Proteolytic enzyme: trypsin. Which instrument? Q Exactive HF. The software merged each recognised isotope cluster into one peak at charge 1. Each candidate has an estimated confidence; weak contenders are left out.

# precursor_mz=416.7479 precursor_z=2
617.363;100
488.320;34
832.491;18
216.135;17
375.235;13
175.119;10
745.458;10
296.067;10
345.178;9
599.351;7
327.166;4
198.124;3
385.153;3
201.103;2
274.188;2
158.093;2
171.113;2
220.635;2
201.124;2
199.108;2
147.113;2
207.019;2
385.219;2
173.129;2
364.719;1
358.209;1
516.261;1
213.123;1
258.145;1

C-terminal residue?
Arginine, written R.

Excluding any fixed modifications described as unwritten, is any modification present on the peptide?
No, nothing to report.

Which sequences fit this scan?
SKEITVR (99%)

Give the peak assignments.
y1-NH3 at 158.093, int. TV-CO at 173.129, y1 at 175.119, b2-H2O at 198.124, b2-NH3 at 199.108, int. TV at 201.124, b2 at 216.135, int. KE at 258.145, y2 at 274.188, b3-H2O at 327.166, b3 at 345.178, y3-NH3 at 358.209, y6-NH3^2 at 364.719, y3 at 375.235, y4 at 488.320, y5-H2O at 599.351, y5 at 617.363, y6 at 745.458, precursor at 832.491

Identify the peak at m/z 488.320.
The signal at m/z 488.320 is annotated y4: the last 4 residues (ITVR), charge 1+.

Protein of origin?
Probable ATP-dependent RNA helicase DDX5 (Ddx5, Q61656), residues 79 to 85 (shared; other genes: 1).